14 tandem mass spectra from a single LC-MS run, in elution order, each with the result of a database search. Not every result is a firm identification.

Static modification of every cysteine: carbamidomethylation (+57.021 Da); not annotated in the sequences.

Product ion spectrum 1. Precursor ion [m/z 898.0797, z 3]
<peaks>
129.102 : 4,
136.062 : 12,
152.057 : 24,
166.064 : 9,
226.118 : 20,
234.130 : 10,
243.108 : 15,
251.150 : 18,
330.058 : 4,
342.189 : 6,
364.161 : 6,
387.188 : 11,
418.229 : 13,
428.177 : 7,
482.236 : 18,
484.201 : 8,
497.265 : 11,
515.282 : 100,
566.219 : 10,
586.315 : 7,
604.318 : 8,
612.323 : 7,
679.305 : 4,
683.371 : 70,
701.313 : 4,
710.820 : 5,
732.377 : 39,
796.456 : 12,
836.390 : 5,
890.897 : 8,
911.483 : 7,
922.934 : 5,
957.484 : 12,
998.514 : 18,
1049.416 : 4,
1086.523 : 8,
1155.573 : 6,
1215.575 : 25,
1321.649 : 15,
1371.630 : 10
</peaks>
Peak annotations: {"y4": 418.229, "y5": 515.282, "y6": 586.315, "y7": 683.371, "y7 2+": 342.189, "y8": 796.456, "y9": 911.483, "y10": 998.514, "b2": 251.150, "b5": 604.318, "b6": 732.377, "b8": 957.484, "b9": 1086.523, "b10": 1215.575, "y1-H2O": 129.102, "y5-H2O": 497.265, "b12-H3PO4": 1371.630, "int PQ": 226.118, "int PQSD": 428.177, "int PQQQ": 482.236, "int PQEE": 484.201}
What it could be:
1) IHPQQQPQEESS[+79.9663]PQSDIPAPPSSK: leaning, 80%
2) IHPQQQPQEES[+79.9663]SPQSDIPAPPSSK: doubtful, 20%
Protein's organism: Homo sapiens

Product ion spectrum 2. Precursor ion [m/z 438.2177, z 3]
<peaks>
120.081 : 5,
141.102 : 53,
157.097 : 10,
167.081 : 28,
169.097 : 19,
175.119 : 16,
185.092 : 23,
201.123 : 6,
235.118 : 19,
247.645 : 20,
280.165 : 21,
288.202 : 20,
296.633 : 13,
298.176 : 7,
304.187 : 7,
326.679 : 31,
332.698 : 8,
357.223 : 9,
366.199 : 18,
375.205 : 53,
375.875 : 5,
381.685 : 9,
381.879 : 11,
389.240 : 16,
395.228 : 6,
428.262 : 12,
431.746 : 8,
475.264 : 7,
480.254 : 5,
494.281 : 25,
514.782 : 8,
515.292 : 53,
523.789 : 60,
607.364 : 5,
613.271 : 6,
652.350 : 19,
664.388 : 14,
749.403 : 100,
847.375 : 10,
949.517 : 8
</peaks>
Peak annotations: {"y1": 175.119, "y2": 288.202, "y5": 613.271, "y7": 847.375, "b2": 169.097, "y3-H3PO4": 357.223, "y4-H3PO4": 428.262, "y5-H3PO4": 515.292, "y6-H3PO4": 652.350, "y6-H3PO4 2+": 326.679, "y7-H3PO4": 749.403, "y7-H3PO4 2+": 375.205, "y8-H3PO4 2+": 431.746, "y9-H3PO4": 949.517, "y9-H3PO4 2+": 475.264, "y10-H3PO4 2+": 523.789, "a2": 141.102, "int PS-CO": 157.097, "int PS-H2O": 167.081, "int PS": 185.092, "int SL": 201.123, "int PH": 235.118, "int PSL-H2O": 280.165, "int PSL": 298.176, "int PPSL": 395.228}
What it could be:
1) APPSLPHSAS[+79.9663]LR: fairly confident, 90%
2) APPSLPHS[+79.9663]ASLR: doubtful, 5%
Molecular formula: C54H90N17O19P
Calculated mass: 1311.6337 Da
Protein's organism: Homo sapiens

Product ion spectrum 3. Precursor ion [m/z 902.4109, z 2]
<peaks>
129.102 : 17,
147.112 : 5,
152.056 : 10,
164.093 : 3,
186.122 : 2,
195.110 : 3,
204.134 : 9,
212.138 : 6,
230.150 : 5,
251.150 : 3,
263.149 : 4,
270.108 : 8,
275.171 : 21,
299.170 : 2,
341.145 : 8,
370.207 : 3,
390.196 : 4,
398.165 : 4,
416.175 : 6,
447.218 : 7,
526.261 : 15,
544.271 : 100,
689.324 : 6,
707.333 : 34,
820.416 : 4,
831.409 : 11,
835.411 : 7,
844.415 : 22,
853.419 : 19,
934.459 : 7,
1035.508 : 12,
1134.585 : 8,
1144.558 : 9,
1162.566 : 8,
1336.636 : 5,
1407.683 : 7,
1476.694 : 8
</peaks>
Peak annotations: {"y1": 147.112, "y2": 204.134, "y3": 275.171, "y4": 390.196, "y5": 447.218, "y6": 544.271, "y7": 707.333, "y8": 820.416, "y9": 934.459, "y10": 1035.508, "y11": 1134.585, "y13": 1336.636, "y14": 1407.683, "b2": 230.150, "y1-H2O": 129.102, "y2-H2O": 186.122, "y6-H2O": 526.261, "y7-H2O": 689.324, "y15-H3PO4": 1476.694, "b2-H2O": 212.138, "b3-H3PO4": 299.170, "b4-H3PO4": 370.207, "b11-H3PO4": 1162.566, "parent-H3PO4 2+": 853.419, "int PGD": 270.108, "int PGDA": 341.145, "int PGDAG": 398.165}
What it could be:
1) KTS[+79.9663]ASDVTNIYPGDAGK: fairly confident, 95%
Molecular formula: C73H119N20O31P
Calculated mass: 1802.8088 Da
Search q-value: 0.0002
Protein's organism: Homo sapiens

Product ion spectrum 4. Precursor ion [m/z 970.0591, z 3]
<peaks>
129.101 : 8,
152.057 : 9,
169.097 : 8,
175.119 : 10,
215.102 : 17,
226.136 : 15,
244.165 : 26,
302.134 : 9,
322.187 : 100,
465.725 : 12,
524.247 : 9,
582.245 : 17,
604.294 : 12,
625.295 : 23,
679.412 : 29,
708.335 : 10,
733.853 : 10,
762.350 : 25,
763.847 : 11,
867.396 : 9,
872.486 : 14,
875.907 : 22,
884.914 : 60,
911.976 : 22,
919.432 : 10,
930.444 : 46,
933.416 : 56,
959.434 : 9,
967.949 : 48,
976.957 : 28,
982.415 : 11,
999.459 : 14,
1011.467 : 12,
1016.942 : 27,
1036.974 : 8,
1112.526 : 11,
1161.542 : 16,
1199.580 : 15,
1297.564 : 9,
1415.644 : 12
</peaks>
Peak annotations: {"y1": 175.119, "y2": 322.187, "y4": 524.247, "y5": 625.295, "y6": 762.350, "y8": 930.444, "y8 2+": 465.725, "y11": 1297.564, "b2": 215.102, "b3": 302.134, "y9-H3PO4": 999.459, "y11-H3PO4": 1199.580, "y13-H3PO4": 1415.644, "y13-H3PO4 2+": 708.335, "y16-H3PO4 2+": 884.914, "y18-H3PO4 2+": 976.957, "y18-H2O 2+": 1016.942, "int PA": 169.097}
What it could be:
1) VDSSTNSS[+79.9663]PSPQQSESLS[+79.9663]PAHTSDFR: tentative, 40%
2) VDSSTNSSPS[+79.9663]PQQSESLS[+79.9663]PAHTSDFR: doubtful, 30%
3) VDSSTNS[+79.9663]SPSPQQSESLS[+79.9663]PAHTSDFR: doubtful, 10%
4) VDSS[+79.9663]TNSSPSPQQSESLS[+79.9663]PAHTSDFR: doubtful, 10%
Protein's organism: Homo sapiens

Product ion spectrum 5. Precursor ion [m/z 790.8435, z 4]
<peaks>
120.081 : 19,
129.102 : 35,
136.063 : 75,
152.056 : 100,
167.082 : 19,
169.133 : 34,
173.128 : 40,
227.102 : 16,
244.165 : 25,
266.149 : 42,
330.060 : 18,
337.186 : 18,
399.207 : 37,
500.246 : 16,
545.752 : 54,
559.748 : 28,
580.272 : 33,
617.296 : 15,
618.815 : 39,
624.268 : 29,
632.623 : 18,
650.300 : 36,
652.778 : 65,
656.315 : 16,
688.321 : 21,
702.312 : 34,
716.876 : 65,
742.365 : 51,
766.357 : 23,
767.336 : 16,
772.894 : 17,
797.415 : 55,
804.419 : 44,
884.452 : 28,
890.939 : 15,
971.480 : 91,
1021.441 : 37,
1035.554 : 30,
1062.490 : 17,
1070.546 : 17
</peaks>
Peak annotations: {"y4": 500.246, "y7": 797.415, "y8": 884.452, "y9": 971.480, "y10": 1070.546, "y1-H2O": 129.102, "y12-H3PO4 2+": 618.815, "y14-H3PO4 2+": 716.876, "b10-H3PO4": 1021.441, "b11-H3PO4 2+": 559.748, "b12-H3PO4 2+": 624.268, "b13-H3PO4 2+": 652.778, "a2": 173.128, "parent-H3PO4 4+": 766.357, "int PE": 227.102}
What it could be:
1) SLGYHGSSYS[+79.9663]PEGVEPVS[+79.9663]PVSSPSLTHDK: doubtful, 35%
2) S[+79.9663]LGYHGSSYSPEGVEPVS[+79.9663]PVSSPSLTHDK: doubtful, 25%
3) SLGYHGS[+79.9663]SYSPEGVEPVS[+79.9663]PVSSPSLTHDK: doubtful, 20%
4) SLGYHGSS[+79.9663]YSPEGVEPVS[+79.9663]PVSSPSLTHDK: doubtful, 10%
Protein's organism: Homo sapiens

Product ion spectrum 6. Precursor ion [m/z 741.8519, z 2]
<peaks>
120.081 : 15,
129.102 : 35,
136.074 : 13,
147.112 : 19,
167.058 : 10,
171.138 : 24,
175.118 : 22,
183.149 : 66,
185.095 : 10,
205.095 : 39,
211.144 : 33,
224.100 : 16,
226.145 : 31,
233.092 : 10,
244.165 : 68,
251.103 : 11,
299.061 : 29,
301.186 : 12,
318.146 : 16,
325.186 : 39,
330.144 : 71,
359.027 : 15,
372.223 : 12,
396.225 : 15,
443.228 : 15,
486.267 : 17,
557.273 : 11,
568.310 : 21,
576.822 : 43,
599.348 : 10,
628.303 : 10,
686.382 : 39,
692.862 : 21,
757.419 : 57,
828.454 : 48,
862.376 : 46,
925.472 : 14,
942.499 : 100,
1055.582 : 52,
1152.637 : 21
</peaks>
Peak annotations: {"y1": 147.112, "y2": 244.165, "y4": 372.223, "y5": 486.267, "y6": 599.348, "y7": 686.382, "y8": 757.419, "y9": 828.454, "y10": 942.499, "y11": 1055.582, "y12": 1152.637, "y12 2+": 576.822, "y1-H2O": 129.102, "y10-NH3": 925.472, "y12-NH3 2+": 568.310, "b2-H3PO4": 233.092, "b3-H3PO4": 330.144, "b4-H3PO4": 443.228, "b5-H3PO4": 557.273, "b6-H3PO4": 628.303, "parent-H3PO4 2+": 692.862, "int PL-CO": 183.149, "int PL": 211.144, "int PLN": 325.186, "int PLNA": 396.225, "imm. Y": 136.074}
What it could be:
1) S[+79.9663]YPLNAASLNGAPK: confident, 99%
Molecular formula: C62H100N17O23P
Calculated mass: 1481.6916 Da
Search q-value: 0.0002
Protein's organism: Homo sapiens

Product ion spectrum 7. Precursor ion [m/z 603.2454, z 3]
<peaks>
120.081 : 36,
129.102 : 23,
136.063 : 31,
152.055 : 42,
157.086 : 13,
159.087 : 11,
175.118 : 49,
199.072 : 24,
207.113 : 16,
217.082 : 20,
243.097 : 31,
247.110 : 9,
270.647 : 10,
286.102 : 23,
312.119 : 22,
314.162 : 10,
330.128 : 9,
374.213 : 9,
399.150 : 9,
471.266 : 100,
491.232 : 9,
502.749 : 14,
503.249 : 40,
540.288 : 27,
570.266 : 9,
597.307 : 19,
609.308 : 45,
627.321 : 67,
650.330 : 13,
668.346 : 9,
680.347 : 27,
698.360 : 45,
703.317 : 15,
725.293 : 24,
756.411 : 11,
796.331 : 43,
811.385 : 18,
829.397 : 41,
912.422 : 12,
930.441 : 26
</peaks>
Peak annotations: {"y1": 175.118, "y3": 374.213, "y4": 471.266, "y6": 725.293, "y7": 796.331, "b2": 243.097, "b3": 330.128, "y5-H3PO4": 540.288, "y5-H3PO4 2+": 270.647, "y6-H3PO4": 627.321, "y6-H3PO4 2+": 314.162, "y7-H3PO4": 698.360, "y8-H3PO4": 829.397, "y9-H3PO4": 930.441, "b3-H2O": 312.119, "b4-H2O": 399.150, "int ES-H2O": 199.072, "int ES": 217.082, "imm. F": 120.081}
What it could be:
1) [+42.0106]-AESSESFTMASS[+79.9663]PAQR: confident, 99%
Molecular formula: C70H111N20O32PS
Calculated mass: 1806.7132 Da
Protein's organism: Homo sapiens

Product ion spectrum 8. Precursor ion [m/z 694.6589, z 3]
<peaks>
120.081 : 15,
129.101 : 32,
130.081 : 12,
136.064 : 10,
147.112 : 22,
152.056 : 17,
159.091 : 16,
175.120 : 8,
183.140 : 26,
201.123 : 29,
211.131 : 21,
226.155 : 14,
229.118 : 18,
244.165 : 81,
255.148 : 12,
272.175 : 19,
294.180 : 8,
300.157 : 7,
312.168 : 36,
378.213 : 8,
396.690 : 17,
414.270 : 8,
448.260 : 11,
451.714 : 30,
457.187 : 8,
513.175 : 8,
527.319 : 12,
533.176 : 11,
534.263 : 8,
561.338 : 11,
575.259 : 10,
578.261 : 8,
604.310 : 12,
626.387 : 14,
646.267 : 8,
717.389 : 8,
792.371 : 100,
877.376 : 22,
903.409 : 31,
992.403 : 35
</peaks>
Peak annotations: {"y1": 147.112, "y4": 448.260, "y7": 792.371, "y7 2+": 396.690, "b2": 229.118, "y1-H2O": 129.101, "y8-NH3": 903.409, "y8-H2O 2+": 451.714, "b8-H2O": 877.376, "a2": 201.123, "int PSCGMI": 646.267}
What it could be:
1) EVTPLTSS[+79.9663]PGIQPSCGMIK: doubtful, 25%
2) EVT[+79.9663]PLTSSPGIQPSCGMIK: doubtful, 20%
3) EVTPLTS[+79.9663]SPGIQPSCGMIK: doubtful, 5%

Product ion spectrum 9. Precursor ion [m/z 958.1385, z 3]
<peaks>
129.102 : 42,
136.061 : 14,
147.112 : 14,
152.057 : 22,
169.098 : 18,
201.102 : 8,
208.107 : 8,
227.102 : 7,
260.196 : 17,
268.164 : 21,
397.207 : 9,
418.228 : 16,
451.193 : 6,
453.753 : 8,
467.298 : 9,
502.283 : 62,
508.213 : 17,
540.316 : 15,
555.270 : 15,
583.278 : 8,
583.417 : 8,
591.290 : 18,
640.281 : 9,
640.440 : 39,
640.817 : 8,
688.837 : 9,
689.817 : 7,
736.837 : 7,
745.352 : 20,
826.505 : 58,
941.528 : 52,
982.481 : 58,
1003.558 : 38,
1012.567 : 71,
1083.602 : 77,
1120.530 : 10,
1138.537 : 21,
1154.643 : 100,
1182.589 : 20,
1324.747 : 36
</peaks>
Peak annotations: {"y1": 147.112, "y2": 260.196, "y5": 583.417, "y6": 640.440, "y8": 826.505, "y9": 941.528, "y10": 1012.567, "y11": 1083.602, "y12": 1154.643, "y14": 1324.747, "b5": 467.298, "b10": 982.481, "y1-H2O": 129.102, "b12-H3PO4": 1138.537, "int AP": 169.098, "int PAV": 268.164, "int PAVE": 397.207}
What it could be:
1) KAPAVEADAESS[+79.9663]PSQGLAAADGEGPLLLK: leaning, 65%
2) KAPAVEADAES[+79.9663]SPSQGLAAADGEGPLLLK: doubtful, 20%
Protein's organism: Homo sapiens

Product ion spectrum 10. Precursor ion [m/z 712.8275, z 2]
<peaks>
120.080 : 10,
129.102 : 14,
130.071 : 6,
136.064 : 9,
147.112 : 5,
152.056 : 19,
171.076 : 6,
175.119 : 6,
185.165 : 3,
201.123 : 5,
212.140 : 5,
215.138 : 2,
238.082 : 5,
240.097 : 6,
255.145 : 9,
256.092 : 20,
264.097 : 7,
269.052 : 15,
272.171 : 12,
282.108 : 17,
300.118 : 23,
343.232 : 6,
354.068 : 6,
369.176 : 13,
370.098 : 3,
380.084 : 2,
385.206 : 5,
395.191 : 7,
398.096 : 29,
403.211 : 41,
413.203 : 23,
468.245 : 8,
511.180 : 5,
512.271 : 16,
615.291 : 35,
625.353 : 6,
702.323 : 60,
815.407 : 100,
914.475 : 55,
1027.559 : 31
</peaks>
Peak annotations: {"y1": 175.119, "y2": 272.171, "y3": 403.211, "y5": 615.291, "y6": 702.323, "y7": 815.407, "y8": 914.475, "y9": 1027.559, "b2": 269.052, "b3": 398.096, "b4": 511.180, "y2-NH3": 255.145, "b2-H3PO4": 171.076, "b3-H3PO4": 300.118, "b3-H2O": 380.084, "b4-H3PO4": 413.203, "b5-H3PO4": 512.271, "b6-H3PO4": 625.353, "a3": 370.098, "int LS": 201.123}
What it could be:
1) ST[+79.9663]ELVLSPDMPR: tentative, 55%
2) S[+79.9663]TELVLSPDMPR: tentative, 45%
Protein's organism: Homo sapiens

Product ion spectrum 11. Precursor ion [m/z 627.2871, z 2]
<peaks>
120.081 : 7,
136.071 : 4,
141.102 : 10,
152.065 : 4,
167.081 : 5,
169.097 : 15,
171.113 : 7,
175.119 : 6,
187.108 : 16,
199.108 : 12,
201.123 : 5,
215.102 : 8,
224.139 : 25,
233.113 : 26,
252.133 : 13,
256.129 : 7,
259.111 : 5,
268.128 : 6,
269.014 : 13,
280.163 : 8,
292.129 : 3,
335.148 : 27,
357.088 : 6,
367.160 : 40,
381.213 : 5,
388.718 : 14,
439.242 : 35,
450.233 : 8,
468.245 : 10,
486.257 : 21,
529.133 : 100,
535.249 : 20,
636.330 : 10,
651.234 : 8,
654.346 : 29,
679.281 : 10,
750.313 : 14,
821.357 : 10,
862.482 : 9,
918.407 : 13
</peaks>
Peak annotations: {"y2": 233.113, "b2": 199.108, "b5": 486.257, "b7": 654.346, "y2-H2O": 215.102, "y7-H2O": 750.313, "b3-H2O": 268.128, "b4-H2O": 381.213, "b5-H2O": 468.245, "b7-H2O": 636.330, "a2": 171.113, "int SPA": 256.129, "int PAS[+79.9663]SLD": 651.234}
What it could be:
1) TPSLSPAS[+79.9663]SLDV: tentative, 45%
2) TPSLSPASS[+79.9663]LDV: tentative, 40%
Protein's organism: Homo sapiens

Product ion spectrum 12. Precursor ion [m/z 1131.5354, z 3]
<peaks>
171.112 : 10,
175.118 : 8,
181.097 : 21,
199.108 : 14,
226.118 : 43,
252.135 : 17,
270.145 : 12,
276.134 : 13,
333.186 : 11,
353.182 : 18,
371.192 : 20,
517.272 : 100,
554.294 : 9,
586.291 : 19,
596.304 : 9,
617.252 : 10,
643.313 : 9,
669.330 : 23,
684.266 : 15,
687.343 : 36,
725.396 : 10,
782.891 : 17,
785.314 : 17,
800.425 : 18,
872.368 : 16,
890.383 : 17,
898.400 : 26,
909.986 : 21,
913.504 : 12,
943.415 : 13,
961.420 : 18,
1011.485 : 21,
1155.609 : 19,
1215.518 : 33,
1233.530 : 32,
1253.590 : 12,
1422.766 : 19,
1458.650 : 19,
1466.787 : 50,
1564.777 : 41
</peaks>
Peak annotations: {"y1": 175.118, "y3": 333.186, "y5": 517.272, "y6": 684.266, "y7": 785.314, "y8": 898.400, "y9": 1011.485, "y11": 1253.590, "y14": 1564.777, "y14 2+": 782.891, "b3": 276.134, "b11": 890.383, "b12": 961.420, "b16": 1233.530, "b18": 1458.650, "y6-H3PO4": 586.291, "y7-H3PO4": 687.343, "y8-H3PO4": 800.425, "y9-H3PO4": 913.504, "y11-H3PO4": 1155.609, "y14-H3PO4": 1466.787, "b8-H2O": 617.252, "b11-H2O": 872.368, "b12-H2O": 943.415, "b16-H2O": 1215.518, "int TP-CO": 171.112, "int TP-H2O": 181.097, "int TP": 199.108, "int PQ": 226.118, "int PTA-H2O": 252.135, "int PTA": 270.145, "int PTAT": 371.192, "int PTLNQ": 554.294, "int PQPTAT": 596.304}
What it could be:
1) FGAMGGGGPSAAGGGTPQPTATPTLNQLLTS[+79.9663]PSSAR: fairly confident, 90%
Molecular formula: C140H227N42O52PS
Calculated mass: 3391.5868 Da
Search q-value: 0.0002
Protein's organism: Homo sapiens

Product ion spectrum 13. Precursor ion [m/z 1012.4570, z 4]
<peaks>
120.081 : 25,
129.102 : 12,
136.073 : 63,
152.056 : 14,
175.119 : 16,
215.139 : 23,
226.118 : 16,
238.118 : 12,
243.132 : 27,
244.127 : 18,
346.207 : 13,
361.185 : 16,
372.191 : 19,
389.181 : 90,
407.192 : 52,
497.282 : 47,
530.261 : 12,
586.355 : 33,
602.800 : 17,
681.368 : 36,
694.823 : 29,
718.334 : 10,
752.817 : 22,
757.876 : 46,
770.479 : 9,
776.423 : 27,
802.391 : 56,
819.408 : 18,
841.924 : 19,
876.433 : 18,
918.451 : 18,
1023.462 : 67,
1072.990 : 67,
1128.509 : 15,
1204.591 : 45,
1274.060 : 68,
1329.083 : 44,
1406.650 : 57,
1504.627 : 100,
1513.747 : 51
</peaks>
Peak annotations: {"y1": 175.119, "y7": 776.423, "y11": 1204.591, "y11 2+": 602.800, "y15 2+": 802.391, "b2": 243.132, "b23 2+": 1329.083, "y19-H3PO4 2+": 1023.462, "y20-H3PO4 2+": 1072.990, "y23-H3PO4 2+": 1274.060, "b3-H2O": 372.191, "b5-H2O": 530.261, "a2": 215.139, "imm. F": 120.081}
What it could be:
1) ELFASALSNDLLQNCQVS[+79.9663]EEDGRGEPAMESSQIVSR: fairly confident, 90%
Molecular formula: C163H265N48O66PS2
Calculated mass: 4045.8035 Da
Protein's organism: Homo sapiens

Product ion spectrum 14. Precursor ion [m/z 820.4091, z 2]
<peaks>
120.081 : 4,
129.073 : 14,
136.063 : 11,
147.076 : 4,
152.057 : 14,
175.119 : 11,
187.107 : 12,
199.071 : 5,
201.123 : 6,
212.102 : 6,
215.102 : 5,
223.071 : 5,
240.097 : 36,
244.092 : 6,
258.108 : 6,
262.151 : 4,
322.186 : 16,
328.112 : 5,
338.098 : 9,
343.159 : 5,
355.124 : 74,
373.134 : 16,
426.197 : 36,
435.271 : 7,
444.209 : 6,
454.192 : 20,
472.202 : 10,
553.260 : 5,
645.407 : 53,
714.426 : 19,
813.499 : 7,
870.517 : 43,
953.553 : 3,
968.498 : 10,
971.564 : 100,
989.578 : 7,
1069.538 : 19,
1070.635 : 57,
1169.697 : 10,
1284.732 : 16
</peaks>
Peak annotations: {"y1": 175.119, "y2": 322.186, "y3": 435.271, "y5": 645.407, "y8": 968.498, "y9": 1069.538, "b2": 258.108, "b3": 373.134, "b4": 472.202, "y6-H3PO4": 714.426, "y7-H3PO4": 813.499, "y8-H3PO4": 870.517, "y9-H3PO4": 971.564, "y10-H3PO4": 1070.635, "y11-H3PO4": 1169.697, "y12-H3PO4": 1284.732, "b2-H2O": 240.097, "b3-H2O": 355.124, "b4-H2O": 454.192, "b5-H2O": 553.260, "a4": 444.209, "int DV-CO": 187.107, "int VT": 201.123, "int DV": 215.102, "int QD": 244.092, "int QDV": 343.159, "imm. F": 120.081}
What it could be:
1) EQDVVTGVS[+79.9663]PLLFR: confident, 99%
Molecular formula: C70H115N18O25P
Calculated mass: 1638.8018 Da
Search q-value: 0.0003
Protein's organism: Homo sapiens

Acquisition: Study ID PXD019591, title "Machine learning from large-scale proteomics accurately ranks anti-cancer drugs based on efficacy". The sample material stems from Homo sapiens. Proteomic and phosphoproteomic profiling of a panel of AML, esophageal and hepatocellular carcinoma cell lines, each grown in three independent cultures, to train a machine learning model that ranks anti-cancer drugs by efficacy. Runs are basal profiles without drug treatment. The protein sample was treated with trypsin for digestion. Instrument: Q Exactive Plus.